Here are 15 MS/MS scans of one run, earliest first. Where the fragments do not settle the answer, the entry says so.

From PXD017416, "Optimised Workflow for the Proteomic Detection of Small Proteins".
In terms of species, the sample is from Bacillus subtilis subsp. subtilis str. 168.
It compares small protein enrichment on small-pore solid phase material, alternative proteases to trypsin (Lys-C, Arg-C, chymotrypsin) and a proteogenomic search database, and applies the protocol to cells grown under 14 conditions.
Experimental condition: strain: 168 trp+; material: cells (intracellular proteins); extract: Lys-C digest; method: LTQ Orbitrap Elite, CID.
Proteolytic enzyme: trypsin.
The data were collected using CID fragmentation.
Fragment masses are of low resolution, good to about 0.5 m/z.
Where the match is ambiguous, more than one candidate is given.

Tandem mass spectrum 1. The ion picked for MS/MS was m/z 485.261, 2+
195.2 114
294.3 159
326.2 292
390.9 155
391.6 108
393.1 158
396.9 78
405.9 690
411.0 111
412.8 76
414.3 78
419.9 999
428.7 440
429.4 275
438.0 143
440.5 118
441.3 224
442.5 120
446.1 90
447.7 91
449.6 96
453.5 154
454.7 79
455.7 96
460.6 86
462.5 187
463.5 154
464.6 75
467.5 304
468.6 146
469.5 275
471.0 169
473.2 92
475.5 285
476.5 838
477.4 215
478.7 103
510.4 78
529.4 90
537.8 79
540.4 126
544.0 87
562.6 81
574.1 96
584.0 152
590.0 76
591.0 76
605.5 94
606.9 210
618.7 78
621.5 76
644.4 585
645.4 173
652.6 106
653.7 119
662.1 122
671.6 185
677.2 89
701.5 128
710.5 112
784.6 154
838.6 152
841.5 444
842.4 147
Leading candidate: KGPFVDGHL
Chance of being right: 0.99
Peak assignments: y3 at 326.2 | b8^2+ at 419.9 | y4 at 441.3 | p-H2O^2+ at 476.5 | b5 at 529.4 | y5 at 540.4 | b6 at 644.4 | b6 isotope at 645.4 | b7 at 701.5 | y7 at 784.6 | b8 at 838.6 | y8 at 841.5 | y8 isotope at 842.4

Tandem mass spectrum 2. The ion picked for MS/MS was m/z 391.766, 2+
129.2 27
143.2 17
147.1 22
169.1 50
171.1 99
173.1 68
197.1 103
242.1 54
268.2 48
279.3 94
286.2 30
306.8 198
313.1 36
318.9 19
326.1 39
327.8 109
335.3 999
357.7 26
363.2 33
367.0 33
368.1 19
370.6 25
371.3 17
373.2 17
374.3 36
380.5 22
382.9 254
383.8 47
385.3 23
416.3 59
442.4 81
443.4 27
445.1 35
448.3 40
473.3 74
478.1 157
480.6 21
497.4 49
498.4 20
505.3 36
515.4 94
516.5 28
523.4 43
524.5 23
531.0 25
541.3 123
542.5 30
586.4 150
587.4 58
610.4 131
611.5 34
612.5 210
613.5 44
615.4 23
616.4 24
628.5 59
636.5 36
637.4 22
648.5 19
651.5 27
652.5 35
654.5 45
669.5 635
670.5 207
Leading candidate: unknown

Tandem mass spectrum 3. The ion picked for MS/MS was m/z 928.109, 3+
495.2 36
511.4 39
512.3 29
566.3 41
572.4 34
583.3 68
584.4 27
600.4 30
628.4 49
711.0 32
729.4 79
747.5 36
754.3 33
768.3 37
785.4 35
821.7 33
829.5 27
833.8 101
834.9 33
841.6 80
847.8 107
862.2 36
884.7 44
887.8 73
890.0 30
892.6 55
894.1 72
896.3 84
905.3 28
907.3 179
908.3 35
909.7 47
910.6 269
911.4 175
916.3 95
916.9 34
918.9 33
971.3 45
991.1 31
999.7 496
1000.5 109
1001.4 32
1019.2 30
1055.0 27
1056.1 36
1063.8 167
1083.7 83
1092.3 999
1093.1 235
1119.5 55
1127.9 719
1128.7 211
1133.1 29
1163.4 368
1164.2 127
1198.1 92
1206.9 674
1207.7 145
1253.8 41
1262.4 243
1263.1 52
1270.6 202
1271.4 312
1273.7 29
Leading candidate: NQQSAAGQGQFGTEFASETNAQQVRK
Chance of being right: 0.90
Peak assignments: b6-NH3 at 583.3 | b6-NH3 isotope at 584.4 | b6 at 600.4 | y6 at 729.4 | b8 at 785.4 | y15^2+ at 833.8 | y24^3+ at 847.8 | y16^2+ at 907.3 | y18^2+ at 999.7 | y19^2+ at 1063.8 | y20^2+ at 1092.3 | y21^2+ at 1127.9 | y22^2+ at 1163.4 | y23^2+ at 1206.9 | y24^2+ at 1270.6

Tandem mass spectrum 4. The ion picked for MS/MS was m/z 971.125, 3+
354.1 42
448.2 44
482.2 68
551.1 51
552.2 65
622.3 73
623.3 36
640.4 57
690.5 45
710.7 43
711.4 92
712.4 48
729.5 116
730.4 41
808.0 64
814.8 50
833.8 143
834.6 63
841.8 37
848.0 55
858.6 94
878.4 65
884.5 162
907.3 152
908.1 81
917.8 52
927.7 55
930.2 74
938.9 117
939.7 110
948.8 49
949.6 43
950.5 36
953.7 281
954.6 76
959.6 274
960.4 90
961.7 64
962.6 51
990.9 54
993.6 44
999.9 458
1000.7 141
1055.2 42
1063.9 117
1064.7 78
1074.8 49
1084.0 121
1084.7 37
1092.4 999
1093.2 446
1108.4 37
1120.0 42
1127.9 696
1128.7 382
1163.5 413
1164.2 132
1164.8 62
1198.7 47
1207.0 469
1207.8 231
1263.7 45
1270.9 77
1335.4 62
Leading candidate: QNQQSAAGQGQFGTEFASETNAQQ(deam)VRK
Chance of being right: 0.45
Competing matches: QNQQSAAGQGQFGTEFASETNAQ(deam)QVRK 0.40; QNQQSAAGQGQFGTEFASETN(deam)AQQVRK 0.10
Positional isomers that this scan does not fully resolve.
Peak assignments (first sequence): b3-NH3 at 354.1 | b4-NH3 at 482.2 | y12^2+ at 690.5 | b7-NH3 at 711.4 | y15^2+ at 833.8 | y25-H2O^3+ at 884.5 | y16^2+ at 907.3 | y18^2+ at 999.9 | y19^2+ at 1063.9 | y20-NH3^2+ or y20-H2O^2+ at 1084.0 | y20^2+ at 1092.4 | y21^2+ at 1127.9 | y22^2+ at 1163.5 | y23^2+ at 1207.0 | y25^2+ at 1335.4

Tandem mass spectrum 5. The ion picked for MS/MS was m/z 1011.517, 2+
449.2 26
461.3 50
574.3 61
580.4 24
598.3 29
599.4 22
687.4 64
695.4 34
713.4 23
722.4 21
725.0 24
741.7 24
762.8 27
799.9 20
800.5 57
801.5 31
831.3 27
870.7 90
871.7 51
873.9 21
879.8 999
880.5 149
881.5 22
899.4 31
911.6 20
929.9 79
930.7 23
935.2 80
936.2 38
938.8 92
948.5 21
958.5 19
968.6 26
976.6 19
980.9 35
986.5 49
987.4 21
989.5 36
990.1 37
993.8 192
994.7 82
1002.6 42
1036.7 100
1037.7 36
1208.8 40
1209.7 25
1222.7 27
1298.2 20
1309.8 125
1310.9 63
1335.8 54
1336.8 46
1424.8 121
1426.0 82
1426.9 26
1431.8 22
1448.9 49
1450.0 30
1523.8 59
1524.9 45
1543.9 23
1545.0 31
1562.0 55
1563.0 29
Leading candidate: YTPHVDTGDHVIIINAEK
Chance of being right: 0.99
Peak assignments: y4 at 461.3 | y5 at 574.3 | b5-H2O at 580.4 | b5 at 598.3 | y6 at 687.4 | b6-H2O at 695.4 | b6 at 713.4 | y7 at 800.5 | y7 isotope at 801.5 | y16-H2O^2+ at 870.7 | y16^2+ at 879.8 | b17^2+ at 938.8 | a9 at 958.5 | b9 at 986.5 | b9 isotope at 987.4 | p-H2O^2+ at 1002.6 | y9 at 1036.7 | y9 isotope at 1037.7 | y11 at 1208.8 | y11 isotope at 1209.7 | b11 at 1222.7 | y12 at 1309.8 | y12 isotope at 1310.9 | b12 at 1335.8 | b12 isotope at 1336.8 | y13 at 1424.8 | y13 isotope at 1426.0 | b13 at 1448.9 | b13 isotope at 1450.0 | y14 at 1523.8 | y14 isotope at 1524.9 | b14-H2O at 1543.9 | b14 at 1562.0 | b14 isotope at 1563.0

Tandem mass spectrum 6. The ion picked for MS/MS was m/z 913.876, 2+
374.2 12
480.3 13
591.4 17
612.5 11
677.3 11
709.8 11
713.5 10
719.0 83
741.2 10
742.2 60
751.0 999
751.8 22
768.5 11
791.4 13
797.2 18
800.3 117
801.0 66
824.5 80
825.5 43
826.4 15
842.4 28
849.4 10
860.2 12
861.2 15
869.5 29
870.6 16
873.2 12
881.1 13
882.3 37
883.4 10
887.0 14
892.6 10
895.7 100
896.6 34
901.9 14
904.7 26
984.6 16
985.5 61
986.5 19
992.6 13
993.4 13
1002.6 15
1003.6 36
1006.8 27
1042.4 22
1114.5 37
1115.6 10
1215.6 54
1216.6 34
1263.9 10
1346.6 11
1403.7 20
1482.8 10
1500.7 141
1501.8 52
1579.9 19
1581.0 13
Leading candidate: unidentified

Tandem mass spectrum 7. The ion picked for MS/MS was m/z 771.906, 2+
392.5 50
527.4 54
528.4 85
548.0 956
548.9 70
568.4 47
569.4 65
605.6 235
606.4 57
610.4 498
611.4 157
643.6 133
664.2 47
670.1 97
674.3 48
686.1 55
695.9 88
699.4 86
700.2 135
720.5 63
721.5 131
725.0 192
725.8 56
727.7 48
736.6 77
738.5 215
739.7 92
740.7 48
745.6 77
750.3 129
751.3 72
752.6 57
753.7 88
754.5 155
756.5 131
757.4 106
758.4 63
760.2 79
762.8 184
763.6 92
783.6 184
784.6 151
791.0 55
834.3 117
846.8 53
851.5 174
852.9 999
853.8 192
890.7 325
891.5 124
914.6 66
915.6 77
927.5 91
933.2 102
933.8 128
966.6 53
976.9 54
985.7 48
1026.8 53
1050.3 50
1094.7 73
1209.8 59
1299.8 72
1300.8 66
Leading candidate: GFEN(deam)GWIQPRIPK
Chance of being right: 0.99
Peak assignments: y9^2+ at 548.0 | y10^2+ at 605.6 | y5 at 610.4 | y5 isotope at 611.4 | y11^2+ at 670.1 | b6-H2O at 674.3 | y6-H2O at 720.5 | y6-NH3 at 721.5 | y6 at 738.5 | y6 isotope at 739.7 | p-H2O^2+ at 762.8 | y7 at 851.5 | y9 at 1094.7 | y10 at 1209.8

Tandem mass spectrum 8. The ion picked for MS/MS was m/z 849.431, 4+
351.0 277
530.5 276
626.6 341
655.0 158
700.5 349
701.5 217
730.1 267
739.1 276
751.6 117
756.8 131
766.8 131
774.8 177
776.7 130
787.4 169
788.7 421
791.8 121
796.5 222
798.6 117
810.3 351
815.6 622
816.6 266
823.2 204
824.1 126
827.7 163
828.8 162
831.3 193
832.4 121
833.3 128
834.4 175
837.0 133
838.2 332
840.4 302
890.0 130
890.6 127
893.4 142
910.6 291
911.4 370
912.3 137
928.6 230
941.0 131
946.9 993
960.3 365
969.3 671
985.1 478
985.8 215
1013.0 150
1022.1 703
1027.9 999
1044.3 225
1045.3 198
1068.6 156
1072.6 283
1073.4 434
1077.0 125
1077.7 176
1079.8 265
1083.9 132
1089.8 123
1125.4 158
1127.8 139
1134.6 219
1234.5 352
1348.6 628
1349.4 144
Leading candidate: TGGVQN(deam)GITRHEGPAVVFDSQDEALDGIINRK
Chance of being right: 0.75
Competing matches: TGGVQ(deam)NGITRHEGPAVVFDSQDEALDGIINRK 0.15
Positional isomers that this scan does not fully resolve.
Peak assignments (first sequence): y6^2+ at 351.0 | y4 at 530.5 | b12^2+ at 626.6 | b13^2+ at 655.0 | y6 at 700.5 | y13^2+ or b15-H2O^2+ at 730.1 | b15^2+ at 739.1 | b22^3+ at 756.8 | y14^2+ at 787.4 | b16^2+ at 788.7 | y7 at 815.6 | y7 isotope at 816.6 | b17^2+ at 838.2 | y24^3+ at 890.0 | y16^2+ or y8-H2O at 910.6 | b18^2+ at 911.4 | y8 at 928.6 | y26^3+ at 946.9 | y17^2+ at 960.3 | b19^2+ at 969.3 | y27^3+ at 985.1 | y28^3+ at 1027.9 | y19^2+ at 1044.3 | y20^2+ at 1072.6 | b21^2+ at 1077.0 | y30^3+ at 1079.8 | b31^3+ at 1083.9 | b24^2+ at 1234.5 | b26^2+ at 1348.6

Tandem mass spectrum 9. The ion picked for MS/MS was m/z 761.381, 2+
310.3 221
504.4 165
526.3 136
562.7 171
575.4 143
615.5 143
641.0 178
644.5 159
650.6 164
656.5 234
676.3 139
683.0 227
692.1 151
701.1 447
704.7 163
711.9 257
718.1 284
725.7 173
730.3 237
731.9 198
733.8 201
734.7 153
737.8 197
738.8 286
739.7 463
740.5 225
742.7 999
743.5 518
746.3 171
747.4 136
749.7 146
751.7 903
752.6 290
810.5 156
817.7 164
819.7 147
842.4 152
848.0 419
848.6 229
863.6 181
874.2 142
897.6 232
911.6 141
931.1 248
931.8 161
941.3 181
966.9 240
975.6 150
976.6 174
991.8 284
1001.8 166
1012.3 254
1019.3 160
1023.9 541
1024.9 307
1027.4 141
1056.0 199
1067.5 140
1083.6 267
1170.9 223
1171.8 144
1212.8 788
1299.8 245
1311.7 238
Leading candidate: unknown

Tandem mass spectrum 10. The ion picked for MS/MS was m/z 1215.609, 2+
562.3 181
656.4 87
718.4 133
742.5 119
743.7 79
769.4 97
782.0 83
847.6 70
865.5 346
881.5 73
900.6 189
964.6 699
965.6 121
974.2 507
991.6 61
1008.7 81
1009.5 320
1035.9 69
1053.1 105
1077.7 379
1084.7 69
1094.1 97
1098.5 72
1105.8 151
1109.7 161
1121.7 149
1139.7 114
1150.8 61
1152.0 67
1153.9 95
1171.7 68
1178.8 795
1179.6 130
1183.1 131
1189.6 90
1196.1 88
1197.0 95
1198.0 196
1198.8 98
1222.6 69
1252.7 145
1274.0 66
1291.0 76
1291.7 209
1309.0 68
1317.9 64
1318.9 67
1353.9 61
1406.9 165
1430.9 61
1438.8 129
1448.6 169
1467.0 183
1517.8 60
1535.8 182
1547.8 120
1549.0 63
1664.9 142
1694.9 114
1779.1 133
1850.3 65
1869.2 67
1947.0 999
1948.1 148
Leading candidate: VIISAPANEEDITIVM(ox)GVNE(cam)DK
Chance of being right: 0.45
Competing matches: VIISAPANEEDITIVM(ox)GVNED(cam)K 0.25
Positional isomers that this scan does not fully resolve.
Peak assignments (first sequence): y4 at 562.3 | y6 at 718.4 | y7-H2O at 847.6 | y7 at 865.5 | y8 at 964.6 | y8 isotope at 965.6 | y17^2+ at 974.2 | y18^2+ at 1009.5 | y19^2+ at 1053.1 | y9 at 1077.7 | y20^2+ at 1109.7 | b11-H2O at 1121.7 | b11 at 1139.7 | y10 at 1178.8 | y10 isotope at 1179.6 | b12 at 1252.7 | y11 at 1291.7 | b13 at 1353.9 | y12 at 1406.9 | b14 at 1467.0 | y13-H2O at 1517.8 | y13 at 1535.8 | y14 at 1664.9 | b16-H2O at 1694.9 | y15 at 1779.1 | b18 at 1869.2 | y17 at 1947.0 | y17 isotope at 1948.1

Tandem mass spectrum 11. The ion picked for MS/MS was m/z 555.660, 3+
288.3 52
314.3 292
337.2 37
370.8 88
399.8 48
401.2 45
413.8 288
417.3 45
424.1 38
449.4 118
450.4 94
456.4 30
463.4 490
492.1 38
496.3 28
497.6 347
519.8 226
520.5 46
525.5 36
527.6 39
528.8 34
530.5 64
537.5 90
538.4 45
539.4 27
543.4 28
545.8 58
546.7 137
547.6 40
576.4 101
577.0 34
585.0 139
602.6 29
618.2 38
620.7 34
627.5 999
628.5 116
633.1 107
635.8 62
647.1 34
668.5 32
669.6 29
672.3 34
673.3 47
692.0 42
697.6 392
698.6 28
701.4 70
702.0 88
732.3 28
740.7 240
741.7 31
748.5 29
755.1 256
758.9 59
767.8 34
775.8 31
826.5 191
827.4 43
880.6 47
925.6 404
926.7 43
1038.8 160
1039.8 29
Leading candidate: (cam)-VDELGRVVIPIELR
Chance of being right: 0.80
Peak assignments: y2 at 288.3 | y5^2+ at 314.3 | y6^2+ at 370.8 | b3 at 401.2 | b7^2+ at 413.8 | y3 at 417.3 | b8^2+ at 463.4 | b4-H2O at 496.3 | b9^2+ at 519.8 | y4 at 530.5 | y10^2+ at 576.4 | y5 at 627.5 | y5 isotope at 628.5 | y11^2+ at 633.1 | y12^2+ at 697.6 | y6 at 740.7 | y6 isotope at 741.7 | y13^2+ at 755.1 | b7 at 826.5 | b7 isotope at 827.4 | b8 at 925.6 | b8 isotope at 926.7 | b9 at 1038.8 | b9 isotope at 1039.8

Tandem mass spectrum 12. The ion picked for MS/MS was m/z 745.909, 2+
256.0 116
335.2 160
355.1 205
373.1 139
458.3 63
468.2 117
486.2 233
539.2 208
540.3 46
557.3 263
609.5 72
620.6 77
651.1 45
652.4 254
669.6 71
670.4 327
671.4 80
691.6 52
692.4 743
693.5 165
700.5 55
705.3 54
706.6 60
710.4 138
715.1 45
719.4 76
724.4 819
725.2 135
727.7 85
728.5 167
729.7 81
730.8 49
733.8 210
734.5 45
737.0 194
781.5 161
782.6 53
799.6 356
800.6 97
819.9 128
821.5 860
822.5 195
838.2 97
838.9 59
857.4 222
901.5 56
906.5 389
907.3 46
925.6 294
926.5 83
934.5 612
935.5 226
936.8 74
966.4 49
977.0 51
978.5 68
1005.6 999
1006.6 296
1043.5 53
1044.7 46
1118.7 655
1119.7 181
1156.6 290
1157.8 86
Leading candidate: N(deam)GTVIALEPFISTK
Chance of being right: 0.98
Peak assignments: y3 at 335.2 | b4-H2O at 355.1 | b4 at 373.1 | a5 at 458.3 | b5-H2O or y8^2+ at 468.2 | b5 at 486.2 | b6-H2O at 539.2 | b6 at 557.3 | y11^2+ at 609.5 | b7-H2O at 652.4 | b7 at 670.4 | b7 isotope at 671.4 | y6 at 692.4 | y6 isotope at 693.5 | p-H2O^2+ at 737.0 | b8-H2O at 781.5 | b8-H2O isotope at 782.6 | b8 at 799.6 | b8 isotope at 800.6 | y7 at 821.5 | y7 isotope at 822.5 | y8 at 934.5 | y8 isotope at 935.5 | y9 at 1005.6 | y9 isotope at 1006.6 | b10 at 1043.5 | y10 at 1118.7 | y10 isotope at 1119.7 | b11 at 1156.6 | b11 isotope at 1157.8

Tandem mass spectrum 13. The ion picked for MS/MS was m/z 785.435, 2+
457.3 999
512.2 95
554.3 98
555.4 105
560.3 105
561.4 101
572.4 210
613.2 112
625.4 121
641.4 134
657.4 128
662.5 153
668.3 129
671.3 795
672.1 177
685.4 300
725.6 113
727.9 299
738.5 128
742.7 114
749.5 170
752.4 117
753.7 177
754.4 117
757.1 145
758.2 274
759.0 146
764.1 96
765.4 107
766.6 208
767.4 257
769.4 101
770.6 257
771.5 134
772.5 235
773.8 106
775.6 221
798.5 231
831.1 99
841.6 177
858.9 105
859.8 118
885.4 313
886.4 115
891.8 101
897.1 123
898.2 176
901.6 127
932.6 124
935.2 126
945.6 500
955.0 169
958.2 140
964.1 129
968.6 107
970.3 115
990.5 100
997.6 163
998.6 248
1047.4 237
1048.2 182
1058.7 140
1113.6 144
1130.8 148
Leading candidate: not identified

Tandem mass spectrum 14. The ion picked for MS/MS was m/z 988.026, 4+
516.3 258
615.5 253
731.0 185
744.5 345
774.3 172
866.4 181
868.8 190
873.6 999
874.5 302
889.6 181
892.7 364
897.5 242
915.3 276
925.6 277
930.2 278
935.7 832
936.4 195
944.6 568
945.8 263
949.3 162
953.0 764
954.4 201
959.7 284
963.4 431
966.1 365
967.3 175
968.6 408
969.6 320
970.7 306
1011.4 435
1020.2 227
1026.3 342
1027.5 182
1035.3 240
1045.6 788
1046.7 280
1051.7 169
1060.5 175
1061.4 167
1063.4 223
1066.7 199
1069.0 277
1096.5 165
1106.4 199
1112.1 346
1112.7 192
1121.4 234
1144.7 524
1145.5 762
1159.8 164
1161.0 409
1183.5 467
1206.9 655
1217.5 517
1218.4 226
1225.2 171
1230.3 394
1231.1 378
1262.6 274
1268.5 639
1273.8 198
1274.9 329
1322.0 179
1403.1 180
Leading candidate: GKLN(deam)GGAMRVPTPNVSLVDLVAELNQEVTAEEVNAALK picked at isotope +1
Chance of being right: 0.55
Competing matches: GKLN(deam)GGAMRVPTPN(deam)VSLVDLVAELNQEVTAEEVNAALK 0.10; GKLNGGAMRVPTPN(deam)VSLVDLVAELNQEVTAEEVNAALK picked at isotope +1 0.10
A deamidated peptide is hard to tell from a heavier isotope of the unmodified one.
Peak assignments (first sequence): y5 at 516.3 | y6 at 615.5 | y7 at 744.5 | y8 at 873.6 | y8 isotope at 874.5 | b26^3+ at 892.7 | y17^2+ at 915.3 | b27^3+ at 935.7 | y9 at 944.6 | y9 isotope at 945.8 | b10-NH3 or b28^3+ at 968.6 | b20^2+ at 1011.4 | b30^3+ at 1026.3 | y10 at 1045.6 | y10 isotope at 1046.7 | b21-H2O^2+ at 1051.7 | b21^2+ at 1060.5 | b32^3+ at 1112.1 | y11 at 1144.7 | b23^2+ at 1161.0 | b35^3+ at 1206.9 | b24^2+ or y35^3+ at 1217.5 | y12 at 1273.8 | b27^2+ at 1403.1

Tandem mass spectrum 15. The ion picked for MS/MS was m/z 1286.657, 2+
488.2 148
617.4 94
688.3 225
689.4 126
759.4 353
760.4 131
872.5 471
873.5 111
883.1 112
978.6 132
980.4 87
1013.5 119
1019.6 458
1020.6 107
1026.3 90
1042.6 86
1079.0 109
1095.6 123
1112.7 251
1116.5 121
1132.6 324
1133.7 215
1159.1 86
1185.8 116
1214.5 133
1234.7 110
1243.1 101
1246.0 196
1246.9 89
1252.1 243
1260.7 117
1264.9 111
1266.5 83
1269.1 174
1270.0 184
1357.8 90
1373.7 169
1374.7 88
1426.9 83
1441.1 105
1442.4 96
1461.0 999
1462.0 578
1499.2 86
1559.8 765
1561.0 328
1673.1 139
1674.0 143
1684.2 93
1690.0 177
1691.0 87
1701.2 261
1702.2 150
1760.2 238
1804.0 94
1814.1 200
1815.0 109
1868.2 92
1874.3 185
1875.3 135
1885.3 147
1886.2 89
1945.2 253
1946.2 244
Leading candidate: AIDDNVANSIVSQLLFLAAEDPEK
Chance of being right: 0.99
Peak assignments: y4 at 488.2 | y5 at 617.4 | y6 at 688.3 | y6 isotope at 689.4 | y7 at 759.4 | y7 isotope at 760.4 | y8 at 872.5 | y8 isotope at 873.5 | b10 at 1013.5 | y9 at 1019.6 | y9 isotope at 1020.6 | b11-NH3 at 1095.6 | b11 at 1112.7 | y10 at 1132.6 | y10 isotope at 1133.7 | y11 at 1246.0 | y11 isotope at 1246.9 | y12 at 1373.7 | y12 isotope at 1374.7 | y13 at 1461.0 | y13 isotope at 1462.0 | y14 at 1559.8 | y14 isotope at 1561.0 | y15 at 1673.1 | y15 isotope at 1674.0 | y16 at 1760.2 | b17 at 1814.1 | b17 isotope at 1815.0 | b18-NH3 at 1868.2 | y17 at 1874.3 | y17 isotope at 1875.3 | y18 at 1945.2 | y18 isotope at 1946.2